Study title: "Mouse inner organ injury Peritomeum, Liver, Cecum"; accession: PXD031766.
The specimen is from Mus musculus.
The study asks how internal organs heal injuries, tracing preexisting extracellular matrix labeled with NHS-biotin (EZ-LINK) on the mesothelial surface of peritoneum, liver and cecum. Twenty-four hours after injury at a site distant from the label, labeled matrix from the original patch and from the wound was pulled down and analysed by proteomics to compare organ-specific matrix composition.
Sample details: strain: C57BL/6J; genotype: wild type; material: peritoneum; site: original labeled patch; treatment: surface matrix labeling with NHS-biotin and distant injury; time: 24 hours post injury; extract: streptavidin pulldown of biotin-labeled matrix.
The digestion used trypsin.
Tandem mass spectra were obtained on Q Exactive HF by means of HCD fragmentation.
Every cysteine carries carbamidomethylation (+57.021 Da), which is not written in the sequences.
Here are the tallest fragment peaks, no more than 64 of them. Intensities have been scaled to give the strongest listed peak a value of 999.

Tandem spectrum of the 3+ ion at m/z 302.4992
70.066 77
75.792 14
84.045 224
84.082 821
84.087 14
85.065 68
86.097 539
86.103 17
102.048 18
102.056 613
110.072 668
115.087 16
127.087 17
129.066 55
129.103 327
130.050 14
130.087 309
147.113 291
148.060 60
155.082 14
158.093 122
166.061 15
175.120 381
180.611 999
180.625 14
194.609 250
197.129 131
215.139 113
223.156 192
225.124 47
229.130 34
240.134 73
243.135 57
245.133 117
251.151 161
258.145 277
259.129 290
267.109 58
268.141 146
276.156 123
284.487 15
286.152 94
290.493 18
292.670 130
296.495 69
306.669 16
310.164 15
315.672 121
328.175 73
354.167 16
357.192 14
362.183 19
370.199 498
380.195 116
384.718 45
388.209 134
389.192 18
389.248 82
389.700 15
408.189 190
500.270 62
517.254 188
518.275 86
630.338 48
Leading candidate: HIHELEK
P(correct): 99%
Competing matches: none close
Modifications: none
Chemical formula: C40H64N12O12
Mass error: -1.0 ppm
Explained intensity: 68%
Measured neutral mass: 904.476 Da
Order not shown by the fragments: none
Marked peaks: K-NH3 immonium 84.08, H immonium 110.07, E immonium 102.06, L/I immonium 86.10, b3-H2O 370.20, y1-H2O 129.10, y1-NH3 130.09, y1 147.11, b4(2+) 259.13, y2-H2O 258.15, b3(2+) 194.61, E-H2O immonium 84.05, a2 223.16, b4 517.25, b2 251.15, b3 388.21, y2 276.16, b5(2+) 315.67, b6(2+) 380.20, EL-CO internal 215.14, y5(2+) 328.18, precursor-H2O(3+) 296.50, y4-H2O 500.27, HE internal 267.11, EL internal 243.14, b5 630.34, EL-H2O internal 225.12, y6(2+) 384.72, b5-H2O(2+) 306.67